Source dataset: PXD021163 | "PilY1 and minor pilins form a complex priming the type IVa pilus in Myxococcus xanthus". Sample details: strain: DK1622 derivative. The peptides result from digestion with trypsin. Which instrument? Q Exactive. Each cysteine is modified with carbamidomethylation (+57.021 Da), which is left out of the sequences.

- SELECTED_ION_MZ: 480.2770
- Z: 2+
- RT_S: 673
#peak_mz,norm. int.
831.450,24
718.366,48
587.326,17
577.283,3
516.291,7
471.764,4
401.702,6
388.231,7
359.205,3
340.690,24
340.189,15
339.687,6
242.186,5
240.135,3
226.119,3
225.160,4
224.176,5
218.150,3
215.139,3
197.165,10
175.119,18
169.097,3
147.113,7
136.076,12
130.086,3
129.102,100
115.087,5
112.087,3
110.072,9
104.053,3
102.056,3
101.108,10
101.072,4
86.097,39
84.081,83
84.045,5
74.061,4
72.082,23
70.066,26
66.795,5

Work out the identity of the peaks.
y1 at 175.12; y4 at 388.23; y5 at 516.29; y6 at 587.33; y7 at 718.37; y8 at 831.45; b2 at 242.19; b2-H2O at 224.18; b2-NH3 at 225.16; a1 at 101.11; p-NH3++ at 471.76; V immonium at 72.08; Q-NH3 immonium at 84.05; K-NH3 immonium at 84.08; L/I immonium at 86.10; Q immonium at 101.07; M immonium at 104.05; R-NH3 immonium at 112.09

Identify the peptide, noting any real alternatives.
  KLMAQGGVR [99%]

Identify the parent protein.
Tyrosine--tRNA ligase (tyrS, Q1D838), residues 379 to 387.

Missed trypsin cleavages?
Missed sites: 1, after K1.